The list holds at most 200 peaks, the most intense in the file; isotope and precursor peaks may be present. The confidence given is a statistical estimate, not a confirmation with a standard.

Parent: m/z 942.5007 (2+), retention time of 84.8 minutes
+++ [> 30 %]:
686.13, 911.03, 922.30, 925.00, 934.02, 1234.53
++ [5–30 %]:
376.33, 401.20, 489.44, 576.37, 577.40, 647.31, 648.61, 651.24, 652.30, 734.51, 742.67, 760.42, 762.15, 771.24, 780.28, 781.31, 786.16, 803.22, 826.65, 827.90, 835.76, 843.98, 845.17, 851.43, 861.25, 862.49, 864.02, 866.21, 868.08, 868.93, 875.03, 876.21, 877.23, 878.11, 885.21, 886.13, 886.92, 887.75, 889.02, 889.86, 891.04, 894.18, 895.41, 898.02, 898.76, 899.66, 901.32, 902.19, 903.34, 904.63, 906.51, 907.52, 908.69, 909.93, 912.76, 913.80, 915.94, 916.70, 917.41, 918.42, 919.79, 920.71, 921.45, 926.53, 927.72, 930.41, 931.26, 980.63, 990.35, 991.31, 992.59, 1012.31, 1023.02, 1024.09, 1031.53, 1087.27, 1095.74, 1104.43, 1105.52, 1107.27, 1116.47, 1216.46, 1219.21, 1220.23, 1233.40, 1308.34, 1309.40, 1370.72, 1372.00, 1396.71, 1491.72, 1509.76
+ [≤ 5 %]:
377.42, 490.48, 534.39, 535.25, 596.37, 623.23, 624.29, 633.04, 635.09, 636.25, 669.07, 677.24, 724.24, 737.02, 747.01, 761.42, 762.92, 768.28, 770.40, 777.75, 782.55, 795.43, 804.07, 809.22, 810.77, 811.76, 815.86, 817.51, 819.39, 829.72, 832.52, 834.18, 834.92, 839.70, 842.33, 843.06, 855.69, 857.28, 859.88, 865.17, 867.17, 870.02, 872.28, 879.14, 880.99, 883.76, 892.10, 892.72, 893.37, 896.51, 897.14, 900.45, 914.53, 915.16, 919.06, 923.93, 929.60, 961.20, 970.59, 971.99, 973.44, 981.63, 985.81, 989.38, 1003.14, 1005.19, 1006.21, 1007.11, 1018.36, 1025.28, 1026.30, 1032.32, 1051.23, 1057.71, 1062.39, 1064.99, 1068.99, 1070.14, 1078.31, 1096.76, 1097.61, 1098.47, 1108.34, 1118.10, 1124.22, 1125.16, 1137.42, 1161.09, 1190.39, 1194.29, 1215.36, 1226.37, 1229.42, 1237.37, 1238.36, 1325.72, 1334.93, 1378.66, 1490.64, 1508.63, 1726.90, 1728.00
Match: [Acetyl]-ATEGLHENETLASLK[TMT6plex], probability 0.99
Mass error: +1.6 ppm
Backbone bonds with an ion: 11 of 14
Species: Homo sapiens
Measured neutral mass: 1882.987 Da
Stretches of unproven order: T2-G4, S13-L14
Peak identities:
376.33 y1
576.37 y3
647.31 y4
760.42 y5
861.25 y6
990.35 y7
1104.43 y8
1233.40 y9
1370.72 y10
686.13 y10(2+)
886.13 y14(2+)
401.20 b4
651.24 b6
780.28 b7
894.18 b8
1124.22 b10
1237.37 b11
1308.34 b12
1508.63 b14
633.04 b6-H2O
876.21 b8-H2O
1107.27 b10-NH3
377.42 y1 isotope
577.40 y3 isotope
652.30 b6 isotope
761.42 y5 isotope
1108.34 b10-NH3 isotope

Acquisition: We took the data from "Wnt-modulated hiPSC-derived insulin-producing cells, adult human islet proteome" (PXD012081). Biological source: Homo sapiens. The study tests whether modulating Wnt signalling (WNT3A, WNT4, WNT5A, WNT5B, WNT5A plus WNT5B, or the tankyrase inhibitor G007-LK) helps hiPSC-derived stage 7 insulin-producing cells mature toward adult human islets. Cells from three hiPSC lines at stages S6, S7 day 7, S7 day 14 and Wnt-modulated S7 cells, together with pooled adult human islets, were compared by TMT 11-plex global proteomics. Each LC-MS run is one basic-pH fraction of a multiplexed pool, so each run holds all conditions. The sample: run type: fraction series; material: hiPSC-derived pancreatic endocrine cells and adult pancreatic islets (mixed in TMT pool); extract: basic pH reversed-phase peptide fraction. Protease for the digest: trypsin. The measurements used Orbitrap Fusion as the mass spectrometer and CID for fragmentation. MS2 resolution: low (0.5 m/z tolerance).